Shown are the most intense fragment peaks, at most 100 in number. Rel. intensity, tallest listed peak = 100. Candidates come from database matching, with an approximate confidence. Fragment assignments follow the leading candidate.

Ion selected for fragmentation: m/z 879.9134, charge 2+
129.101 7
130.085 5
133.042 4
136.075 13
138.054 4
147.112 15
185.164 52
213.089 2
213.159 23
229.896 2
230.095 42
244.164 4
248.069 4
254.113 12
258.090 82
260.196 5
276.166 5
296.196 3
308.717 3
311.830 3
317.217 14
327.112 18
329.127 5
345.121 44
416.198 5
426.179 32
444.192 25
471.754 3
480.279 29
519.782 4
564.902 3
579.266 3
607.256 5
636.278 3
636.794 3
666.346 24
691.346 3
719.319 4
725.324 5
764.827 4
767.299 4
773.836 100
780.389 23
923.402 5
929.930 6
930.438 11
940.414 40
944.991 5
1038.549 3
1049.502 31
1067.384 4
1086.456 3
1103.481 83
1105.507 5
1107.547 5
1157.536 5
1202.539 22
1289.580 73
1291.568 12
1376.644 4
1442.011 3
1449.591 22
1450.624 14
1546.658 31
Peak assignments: 147.11: y1+, 260.20: y2+, 317.22: y3+, 480.28: y4+, 666.35: y6+, 780.39: y7+, 940.41: y8+, 1103.48: y9+, 1202.54: y10+, 1289.58: y11+, 1449.59: y12+, 1546.66: y13+, 773.84: y13++, 213.16: b2+, 129.10: y1-H2O+, 130.09: y1-NH3+, 923.40: y8-NH3+, 1086.46: y9-NH3+, 636.28: y11-H2O++, 764.83: y13-H2O++, 185.16: a2+, 230.10: internal PC[Carbamidomethyl]-CO, 248.07: internal C[Carbamidomethyl]S, 258.09: internal PC[Carbamidomethyl], 327.11: internal PC[Carbamidomethyl]S-H2O, 345.12: internal PC[Carbamidomethyl]S, 444.19: internal PC[Carbamidomethyl]SV, 607.26: internal PC[Carbamidomethyl]SVY, 133.04: imm. C(cam), 136.08: imm. Y
Best match: VIPC[Carbamidomethyl]SVYC[Carbamidomethyl]NGEYGLK (0.99)
Elemental formula: C77H119N19O24S2; Precursor mass error: +0.3 ppm; Intensity explained: 79%; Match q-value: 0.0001; Protein: L-lactate dehydrogenase (TGGT1_232350, A0A125YWC8); Position in protein: 265-279; Species: Toxoplasma gondii

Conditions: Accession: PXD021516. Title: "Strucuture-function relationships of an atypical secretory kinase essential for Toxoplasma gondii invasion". Taxon: Toxoplasma gondii GT1. Protein digestion was performed with trypsin. The data come from Q Exactive Plus.